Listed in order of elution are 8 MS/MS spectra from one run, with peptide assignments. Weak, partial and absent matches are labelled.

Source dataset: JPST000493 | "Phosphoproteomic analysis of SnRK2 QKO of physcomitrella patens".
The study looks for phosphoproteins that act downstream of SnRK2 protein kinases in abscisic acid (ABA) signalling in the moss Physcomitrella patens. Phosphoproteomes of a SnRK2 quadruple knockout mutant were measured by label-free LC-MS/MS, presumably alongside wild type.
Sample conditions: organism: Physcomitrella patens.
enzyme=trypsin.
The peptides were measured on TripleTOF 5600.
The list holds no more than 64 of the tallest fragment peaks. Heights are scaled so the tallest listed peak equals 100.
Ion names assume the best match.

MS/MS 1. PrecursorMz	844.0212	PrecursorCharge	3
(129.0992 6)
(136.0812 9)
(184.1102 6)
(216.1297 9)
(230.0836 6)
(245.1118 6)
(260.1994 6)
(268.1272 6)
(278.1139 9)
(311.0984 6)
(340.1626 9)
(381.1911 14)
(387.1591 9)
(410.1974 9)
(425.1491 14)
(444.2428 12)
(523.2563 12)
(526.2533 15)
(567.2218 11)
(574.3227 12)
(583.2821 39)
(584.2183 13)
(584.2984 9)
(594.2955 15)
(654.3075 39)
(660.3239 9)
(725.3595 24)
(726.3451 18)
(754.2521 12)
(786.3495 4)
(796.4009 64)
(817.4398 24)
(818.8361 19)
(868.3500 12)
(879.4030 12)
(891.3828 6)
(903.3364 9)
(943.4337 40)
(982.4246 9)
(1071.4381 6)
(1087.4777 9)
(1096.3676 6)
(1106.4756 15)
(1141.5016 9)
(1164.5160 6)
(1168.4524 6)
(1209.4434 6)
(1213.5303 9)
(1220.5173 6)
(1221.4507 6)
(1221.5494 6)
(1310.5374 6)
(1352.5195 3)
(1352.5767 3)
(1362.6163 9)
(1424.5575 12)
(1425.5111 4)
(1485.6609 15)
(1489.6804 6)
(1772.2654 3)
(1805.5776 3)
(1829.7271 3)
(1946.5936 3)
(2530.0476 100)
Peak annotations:
| m/z | ion |
|---|---|
| 278.1139 | int NY |
| 340.1626 | y3 |
| 381.1911 | int GSVH |
| 425.1491 | int NYM(+15.99) |
| 444.2428 | b4 |
| 526.2533 | y5 |
| 583.2821 | y6 |
| 654.3075 | y7 |
| 660.3239 | b6 |
| 725.3595 | y8 |
| 796.4009 | y9 |
| 818.8361 | b15-H3PO4(2+) |
| 903.3364 | b16(2+) |
| 943.4337 | y10 |
| 1106.4756 | y11 |
| 1141.5016 | b11-H3PO4 |
| 1168.4524 | b10 |
| 1220.5173 | y12 |
| 1221.4507 | b11-H2O |
| 1310.5374 | b12 |
| 1362.6163 | y14 |
| 1424.5575 | b13 |
| 2530.0476 | parent |
Proposed peptide: SKLDSES(+79.97)PDEAANYM(+15.99)AAAGSVHPS - almost certain

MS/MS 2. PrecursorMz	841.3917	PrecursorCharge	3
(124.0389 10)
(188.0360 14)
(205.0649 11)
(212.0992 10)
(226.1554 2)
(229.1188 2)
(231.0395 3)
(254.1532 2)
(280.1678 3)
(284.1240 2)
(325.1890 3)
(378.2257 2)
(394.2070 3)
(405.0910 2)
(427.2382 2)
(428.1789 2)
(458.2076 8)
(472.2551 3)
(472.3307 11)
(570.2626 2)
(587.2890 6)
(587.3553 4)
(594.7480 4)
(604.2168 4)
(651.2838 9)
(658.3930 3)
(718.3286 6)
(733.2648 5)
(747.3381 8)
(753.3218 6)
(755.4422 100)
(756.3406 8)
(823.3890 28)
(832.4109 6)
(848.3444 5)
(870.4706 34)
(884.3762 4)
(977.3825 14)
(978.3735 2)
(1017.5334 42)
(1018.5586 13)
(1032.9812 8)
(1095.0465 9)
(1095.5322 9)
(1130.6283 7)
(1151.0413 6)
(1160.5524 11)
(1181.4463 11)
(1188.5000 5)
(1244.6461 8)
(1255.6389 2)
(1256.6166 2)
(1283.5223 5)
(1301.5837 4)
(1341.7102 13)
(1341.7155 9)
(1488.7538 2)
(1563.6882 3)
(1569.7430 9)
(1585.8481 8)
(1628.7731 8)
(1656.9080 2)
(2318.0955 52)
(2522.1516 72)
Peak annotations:
| m/z | ion |
|---|---|
| 205.0649 | b2 |
| 229.1188 | int DL |
| 254.1532 | int PGV |
| 284.1240 | int DPA |
| 325.1890 | int PNI |
| 378.2257 | y7(2+) |
| 394.2070 | b5-CH4SO |
| 458.2076 | b5 |
| 472.2551 | int FPNI |
| 472.3307 | y4 |
| 587.3553 | y5 |
| 658.3930 | y6 |
| 733.2648 | int PGVC(+305.07)A |
| 755.4422 | y7 |
| 870.4706 | y8 |
| 1017.5334 | y9 |
| 1032.9812 | y16(2+) |
| 1130.6283 | y10 |
| 1151.0413 | y19-NH3(2+) |
| 1181.4463 | b9 |
| 1244.6461 | y11 |
| 1341.7155 | y12 |
| 1585.8481 | y14 |
| 2318.0955 | y19 |
| 2522.1516 | parent |
Proposed peptide: GM(+15.99)PGVC(+305.07)APFPNIFDPADLLAR - highly likely

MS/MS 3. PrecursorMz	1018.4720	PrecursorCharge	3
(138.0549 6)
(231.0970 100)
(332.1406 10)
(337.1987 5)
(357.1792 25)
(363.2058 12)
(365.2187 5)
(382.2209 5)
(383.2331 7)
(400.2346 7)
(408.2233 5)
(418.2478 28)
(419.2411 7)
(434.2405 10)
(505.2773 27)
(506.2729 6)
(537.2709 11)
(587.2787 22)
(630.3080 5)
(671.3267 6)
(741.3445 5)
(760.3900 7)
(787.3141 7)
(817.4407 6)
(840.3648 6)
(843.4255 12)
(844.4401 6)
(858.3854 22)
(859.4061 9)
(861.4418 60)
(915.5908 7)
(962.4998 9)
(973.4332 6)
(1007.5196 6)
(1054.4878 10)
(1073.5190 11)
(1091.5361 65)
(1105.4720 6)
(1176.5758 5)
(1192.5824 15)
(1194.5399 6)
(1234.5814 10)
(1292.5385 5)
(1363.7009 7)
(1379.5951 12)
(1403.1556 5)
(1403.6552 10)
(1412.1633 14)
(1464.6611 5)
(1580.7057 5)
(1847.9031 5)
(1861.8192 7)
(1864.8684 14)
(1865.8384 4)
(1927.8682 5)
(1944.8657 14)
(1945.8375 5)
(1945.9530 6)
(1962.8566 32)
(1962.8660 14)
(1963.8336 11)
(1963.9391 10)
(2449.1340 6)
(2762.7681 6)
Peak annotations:
| m/z | ion |
|---|---|
| 231.0970 | y2 |
| 332.1406 | y3 |
| 357.1792 | int TGPT |
| 408.2233 | int PPAAA |
| 434.2405 | int PPPAA |
| 505.2773 | int PPPAAA |
| 840.3648 | b9-H2O |
| 858.3854 | b9 |
| 1073.5190 | y12-H2O |
| 1091.5361 | y12 |
| 1192.5824 | y13 |
| 1292.5385 | b13 |
| 1861.8192 | b19 |
| 1944.8657 | b20-H2O |
| 1945.8375 | b20-NH3 |
| 1962.8660 | b20 |
| 2449.1340 | b26-H2O |
Proposed peptide: VETGPTSDAPVS(+79.97)ASNSPLATPPPAAAPSATPD - about even; alternatively VETGPTSDAPVSASNS(+79.97)PLATPPPAAAPSATPD - less likely; alternatively VETGPTSDAPVSAS(+79.97)NSPLATPPPAAAPSATPD - less likely
Same sequence; the site is what is uncertain.

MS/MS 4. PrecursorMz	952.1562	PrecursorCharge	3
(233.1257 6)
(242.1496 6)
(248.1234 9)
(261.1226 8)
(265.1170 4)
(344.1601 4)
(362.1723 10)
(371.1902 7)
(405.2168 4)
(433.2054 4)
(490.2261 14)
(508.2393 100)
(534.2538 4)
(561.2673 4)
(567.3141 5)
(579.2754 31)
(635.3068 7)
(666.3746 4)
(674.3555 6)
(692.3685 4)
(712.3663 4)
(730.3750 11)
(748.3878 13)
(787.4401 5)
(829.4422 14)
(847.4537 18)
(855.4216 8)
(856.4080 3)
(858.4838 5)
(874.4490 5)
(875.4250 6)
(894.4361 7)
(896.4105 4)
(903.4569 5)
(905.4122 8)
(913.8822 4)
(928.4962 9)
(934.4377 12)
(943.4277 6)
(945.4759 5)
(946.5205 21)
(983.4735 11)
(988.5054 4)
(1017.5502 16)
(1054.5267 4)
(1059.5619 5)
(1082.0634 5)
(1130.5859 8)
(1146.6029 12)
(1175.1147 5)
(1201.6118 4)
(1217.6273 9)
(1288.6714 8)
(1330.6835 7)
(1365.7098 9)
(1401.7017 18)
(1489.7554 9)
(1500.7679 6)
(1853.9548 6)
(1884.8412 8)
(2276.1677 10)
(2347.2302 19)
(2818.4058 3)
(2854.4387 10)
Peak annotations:
| m/z | ion |
|---|---|
| 233.1257 | int PY-CO |
| 242.1496 | b3 |
| 248.1234 | y3 |
| 261.1226 | int PY |
| 265.1170 | int YT |
| 344.1601 | int PYT-H2O |
| 362.1723 | int PYT |
| 371.1902 | b4 |
| 433.2054 | int APYT |
| 490.2261 | y5-H2O |
| 508.2393 | y5 |
| 534.2538 | b5 |
| 561.2673 | y6-H2O |
| 579.2754 | y6 |
| 635.3068 | b6 |
| 674.3555 | y7-H2O |
| 692.3685 | y7 |
| 730.3750 | b7-H2O |
| 748.3878 | b7 |
| 829.4422 | b8-H2O |
| 847.4537 | b8 |
| 855.4216 | y8 |
| 928.4962 | b9-H2O |
| 946.5205 | b9 |
| 983.4735 | y9 |
| 1017.5502 | b10 |
| 1146.6029 | b11 |
| 1217.6273 | b12 |
| 1288.6714 | b13 |
| 1365.7098 | y13 |
| 1489.7554 | b15 |
| 1853.9548 | b19-H2O |
| 2276.1677 | b22 |
| 2347.2302 | b23 |
| 2854.4387 | parent |
Proposed peptide: GALEYTIVVAEAANSPATLQYLAPYTGA - almost certain

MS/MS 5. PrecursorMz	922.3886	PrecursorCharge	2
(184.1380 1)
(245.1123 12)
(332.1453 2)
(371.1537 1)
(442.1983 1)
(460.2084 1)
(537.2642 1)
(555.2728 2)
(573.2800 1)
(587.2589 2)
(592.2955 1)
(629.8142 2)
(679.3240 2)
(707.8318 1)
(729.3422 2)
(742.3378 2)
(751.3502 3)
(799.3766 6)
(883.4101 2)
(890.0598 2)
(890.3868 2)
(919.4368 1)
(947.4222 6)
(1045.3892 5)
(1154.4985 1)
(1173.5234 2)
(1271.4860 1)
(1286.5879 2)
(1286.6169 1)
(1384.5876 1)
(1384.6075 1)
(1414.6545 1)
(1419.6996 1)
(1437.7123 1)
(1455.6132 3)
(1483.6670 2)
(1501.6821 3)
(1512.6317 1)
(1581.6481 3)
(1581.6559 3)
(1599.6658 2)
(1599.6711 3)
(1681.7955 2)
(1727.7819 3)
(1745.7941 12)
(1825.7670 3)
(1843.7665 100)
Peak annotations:
| m/z | ion |
|---|---|
| 245.1123 | y2 |
| 332.1453 | y3 |
| 371.1537 | y4-H2O |
| 442.1983 | y5-H2O |
| 460.2084 | y5 |
| 555.2728 | y6-H2O |
| 573.2800 | y6 |
| 587.2589 | b11-H3PO4(2+) |
| 592.2955 | b6-H3PO4 |
| 679.3240 | b13-H3PO4(2+) |
| 707.8318 | b14-H3PO4(2+) |
| 729.3422 | b7-H3PO4 |
| 751.3502 | b15-H3PO4(2+) |
| 799.3766 | y8 |
| 890.3868 | parent-CH4SO(2+) |
| 947.4222 | b9-H3PO4 |
| 1045.3892 | b9 |
| 1154.4985 | y11 |
| 1173.5234 | b11-H3PO4 |
| 1271.4860 | b11 |
| 1286.5879 | b12-H3PO4 |
| 1384.5876 | b12 |
| 1414.6545 | b14-H3PO4 |
| 1455.6132 | b13 |
| 1501.6821 | b15-H3PO4 |
| 1512.6317 | b14 |
| 1581.6481 | b15-H2O |
| 1599.6658 | b15 |
| 1843.7665 | parent |
Proposed peptide: TVS(+79.97)HGQHAM(+15.99)PELAGSPE - more likely than not; alternatively T(+79.97)VSHGQHAM(+15.99)PELAGSPE - less likely
Same sequence; the site is what is uncertain.

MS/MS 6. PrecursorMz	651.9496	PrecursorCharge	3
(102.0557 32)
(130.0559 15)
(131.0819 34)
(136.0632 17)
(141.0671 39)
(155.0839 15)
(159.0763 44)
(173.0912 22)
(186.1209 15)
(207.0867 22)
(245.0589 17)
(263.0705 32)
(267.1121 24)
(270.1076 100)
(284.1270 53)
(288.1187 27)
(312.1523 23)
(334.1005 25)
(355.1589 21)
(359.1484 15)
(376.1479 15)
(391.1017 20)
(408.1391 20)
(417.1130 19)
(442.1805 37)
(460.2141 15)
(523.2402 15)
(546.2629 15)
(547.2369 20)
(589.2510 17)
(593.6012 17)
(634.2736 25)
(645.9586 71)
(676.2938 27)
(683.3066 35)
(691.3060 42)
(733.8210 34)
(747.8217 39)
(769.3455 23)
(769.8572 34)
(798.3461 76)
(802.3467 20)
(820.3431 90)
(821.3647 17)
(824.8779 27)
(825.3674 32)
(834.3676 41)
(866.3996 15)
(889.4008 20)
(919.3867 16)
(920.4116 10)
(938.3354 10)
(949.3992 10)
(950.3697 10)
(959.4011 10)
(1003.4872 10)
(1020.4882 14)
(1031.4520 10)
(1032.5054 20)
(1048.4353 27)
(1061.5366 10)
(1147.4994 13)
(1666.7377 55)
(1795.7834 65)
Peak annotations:
| m/z | ion |
|---|---|
| 102.0557 | E immonium |
| 131.0819 | a2 |
| 141.0671 | b2-H2O |
| 159.0763 | b2 |
| 173.0912 | int AT |
| 263.0705 | int M(+15.99)D |
| 270.1076 | b3-H2O |
| 288.1187 | b3 |
| 747.8217 | y10(2+) |
| 798.3461 | y11(2+) |
| 820.3431 | y4 |
Proposed peptide: GTEATAM(+15.99)DIVEHC(+305.07)KK - less likely

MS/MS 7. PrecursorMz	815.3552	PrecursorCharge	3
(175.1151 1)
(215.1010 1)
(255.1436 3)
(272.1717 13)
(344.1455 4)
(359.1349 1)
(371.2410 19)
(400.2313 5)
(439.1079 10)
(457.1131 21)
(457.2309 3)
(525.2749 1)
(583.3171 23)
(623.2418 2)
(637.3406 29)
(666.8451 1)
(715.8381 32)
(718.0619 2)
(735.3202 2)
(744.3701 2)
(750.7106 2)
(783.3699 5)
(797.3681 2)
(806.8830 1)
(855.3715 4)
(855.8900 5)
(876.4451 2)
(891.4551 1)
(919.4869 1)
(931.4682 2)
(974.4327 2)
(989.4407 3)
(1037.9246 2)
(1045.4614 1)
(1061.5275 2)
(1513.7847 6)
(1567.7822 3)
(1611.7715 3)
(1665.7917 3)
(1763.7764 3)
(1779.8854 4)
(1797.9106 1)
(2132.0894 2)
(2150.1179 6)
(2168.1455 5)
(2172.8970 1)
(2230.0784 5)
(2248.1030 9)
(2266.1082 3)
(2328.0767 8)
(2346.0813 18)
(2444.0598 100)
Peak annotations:
| m/z | ion |
|---|---|
| 255.1436 | y2-NH3 |
| 272.1717 | y2 |
| 371.2410 | y3 |
| 400.2313 | b4 |
| 583.3171 | y5 |
| 637.3406 | b7-H3PO4 |
| 735.3202 | b7 |
| 855.3715 | y15(2+) |
| 989.4407 | y8 |
| 1611.7715 | y15-H3PO4 |
| 1763.7764 | b17-H3PO4 |
| 2172.8970 | b20 |
| 2444.0598 | parent |
Proposed peptide: VGSRPGT(+79.97)PGGVSS(+79.97)RPQT(+79.97)PDVPR - about even; alternatively VGSRPGT(+79.97)PGGVS(+79.97)SRPQT(+79.97)PDVPR - about even
Same sequence; the site is what is uncertain.

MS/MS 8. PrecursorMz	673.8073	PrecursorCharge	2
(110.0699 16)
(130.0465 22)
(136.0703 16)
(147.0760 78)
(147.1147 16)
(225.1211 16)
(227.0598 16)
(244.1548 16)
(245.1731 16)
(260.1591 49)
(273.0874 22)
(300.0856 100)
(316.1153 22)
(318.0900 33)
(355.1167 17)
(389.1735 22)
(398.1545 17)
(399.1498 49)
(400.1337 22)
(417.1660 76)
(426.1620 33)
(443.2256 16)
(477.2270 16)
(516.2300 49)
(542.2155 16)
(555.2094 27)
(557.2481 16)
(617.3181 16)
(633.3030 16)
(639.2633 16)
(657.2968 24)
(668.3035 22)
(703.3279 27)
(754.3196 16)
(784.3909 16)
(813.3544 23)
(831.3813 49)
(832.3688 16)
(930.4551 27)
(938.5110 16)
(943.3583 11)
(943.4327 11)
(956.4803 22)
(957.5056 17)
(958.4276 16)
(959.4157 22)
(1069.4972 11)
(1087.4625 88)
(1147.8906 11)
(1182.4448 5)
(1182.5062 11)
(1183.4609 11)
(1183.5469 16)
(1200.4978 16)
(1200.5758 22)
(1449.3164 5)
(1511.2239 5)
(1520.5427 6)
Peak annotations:
| m/z | ion |
|---|---|
| 147.0760 | y1 |
| 260.1591 | y2 |
| 300.0856 | b3-H2O |
| 316.1153 | int DAE |
| 318.0900 | b3 |
| 399.1498 | b4-H2O |
| 417.1660 | b4 |
| 516.2300 | b5 |
| 557.2481 | y5-H2O |
| 703.3279 | y6 |
| 831.3813 | y7 |
| 930.4551 | y8 |
| 958.4276 | b9 |
| 1087.4625 | b10 |
| 1182.5062 | b11-H2O |
Proposed peptide: DDSVVQQDAELQ - almost certain